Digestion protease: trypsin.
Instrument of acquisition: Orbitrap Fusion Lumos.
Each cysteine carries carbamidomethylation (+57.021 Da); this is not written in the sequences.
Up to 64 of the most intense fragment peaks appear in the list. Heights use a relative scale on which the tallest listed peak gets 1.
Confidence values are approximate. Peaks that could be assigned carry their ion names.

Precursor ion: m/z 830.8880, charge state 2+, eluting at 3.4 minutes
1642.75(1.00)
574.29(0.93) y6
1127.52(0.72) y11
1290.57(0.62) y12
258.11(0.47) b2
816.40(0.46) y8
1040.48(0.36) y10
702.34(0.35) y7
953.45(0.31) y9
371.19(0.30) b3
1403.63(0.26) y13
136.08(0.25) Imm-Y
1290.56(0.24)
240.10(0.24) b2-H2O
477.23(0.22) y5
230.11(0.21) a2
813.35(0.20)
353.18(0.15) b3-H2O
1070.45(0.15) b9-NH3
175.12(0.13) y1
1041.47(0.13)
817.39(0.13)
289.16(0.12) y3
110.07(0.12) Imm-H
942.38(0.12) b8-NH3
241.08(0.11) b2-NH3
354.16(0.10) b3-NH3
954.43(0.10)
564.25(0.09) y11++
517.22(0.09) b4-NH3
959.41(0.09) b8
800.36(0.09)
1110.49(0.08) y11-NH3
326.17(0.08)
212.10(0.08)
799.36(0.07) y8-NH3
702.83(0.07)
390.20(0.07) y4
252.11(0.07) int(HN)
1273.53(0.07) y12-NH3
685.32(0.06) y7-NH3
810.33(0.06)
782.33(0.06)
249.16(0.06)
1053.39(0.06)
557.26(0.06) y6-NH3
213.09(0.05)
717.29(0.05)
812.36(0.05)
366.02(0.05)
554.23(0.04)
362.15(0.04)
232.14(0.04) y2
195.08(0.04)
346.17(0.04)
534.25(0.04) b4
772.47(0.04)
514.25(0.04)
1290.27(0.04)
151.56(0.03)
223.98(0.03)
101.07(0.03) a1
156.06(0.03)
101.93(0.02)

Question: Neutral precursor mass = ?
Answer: From (m/z − 1.00728) × 2 we get 1659.761 Da.

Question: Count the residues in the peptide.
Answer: 15 residues long.

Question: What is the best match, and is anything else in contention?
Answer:
1) QEIYSSHNQPSTGGR [very strong]

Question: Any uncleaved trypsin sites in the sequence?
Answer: Missed sites: 0.

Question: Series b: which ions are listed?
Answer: b2, b3, b4 and b8.